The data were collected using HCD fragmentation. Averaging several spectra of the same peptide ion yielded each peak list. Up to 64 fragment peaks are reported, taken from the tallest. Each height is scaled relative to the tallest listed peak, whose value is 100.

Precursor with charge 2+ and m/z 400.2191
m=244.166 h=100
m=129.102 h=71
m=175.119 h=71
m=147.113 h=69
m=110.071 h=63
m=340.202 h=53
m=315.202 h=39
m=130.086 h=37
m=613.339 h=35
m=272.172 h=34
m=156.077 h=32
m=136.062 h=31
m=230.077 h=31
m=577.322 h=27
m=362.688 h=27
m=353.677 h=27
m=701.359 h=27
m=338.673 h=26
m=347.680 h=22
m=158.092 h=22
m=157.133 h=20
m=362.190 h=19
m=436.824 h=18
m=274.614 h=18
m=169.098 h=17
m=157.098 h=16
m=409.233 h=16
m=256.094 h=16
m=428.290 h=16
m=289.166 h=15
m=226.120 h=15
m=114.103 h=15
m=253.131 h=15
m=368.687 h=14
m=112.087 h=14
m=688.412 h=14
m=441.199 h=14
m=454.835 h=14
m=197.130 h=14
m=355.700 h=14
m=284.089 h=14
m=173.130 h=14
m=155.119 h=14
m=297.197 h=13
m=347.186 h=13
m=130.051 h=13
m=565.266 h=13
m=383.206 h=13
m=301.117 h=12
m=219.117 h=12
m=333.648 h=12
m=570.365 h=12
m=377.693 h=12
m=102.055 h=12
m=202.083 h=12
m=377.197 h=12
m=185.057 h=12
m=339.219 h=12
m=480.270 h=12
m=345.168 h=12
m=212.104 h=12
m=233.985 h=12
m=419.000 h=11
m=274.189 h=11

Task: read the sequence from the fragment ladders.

With m/z 400.2191 and charge 2+, the precursor has a neutral mass of 798.424 Da.

y series, reading in from the C-terminus, initial value water plus a proton (19.018):
y1 147.113: +128.095 = K
y2 244.166: +97.053 = P
y3 315.202: +71.036 = A
y4 428.290: +113.088 = L/I
y6 570.365: +142.075 = maybe A + A
The whole peptide (MH+) lies 229.07 above the last y ion, matching possibly D + N (order not shown)

Take a proton (1.007) as the start and read the b series from the N-terminus:
b2 230.077: +229.070 = possibly D + N (order not shown)
b3 301.117: +71.040 = A

Across the two ladders, b 301.117 to the complement of y 428.290: 71.03 = A

From these steps alone: <gap 229.070>AALAPK. L is written for L/I.

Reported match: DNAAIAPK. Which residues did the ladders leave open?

Gap 229.070 -> DN (229.070)
Calculated mass 798.424 Da; observed 798.424 Da.

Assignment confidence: 0.99
Assignments: 147.113 -> y1; 244.166 -> y2; 315.202 -> y3; 428.290 -> y4; 570.365 -> y6; 230.077 -> b2; 301.117 -> b3; 129.102 -> y1-H2O; 130.086 -> y1-NH3; 297.197 -> y3-H2O; 284.089 -> b3-NH3; 202.083 -> a2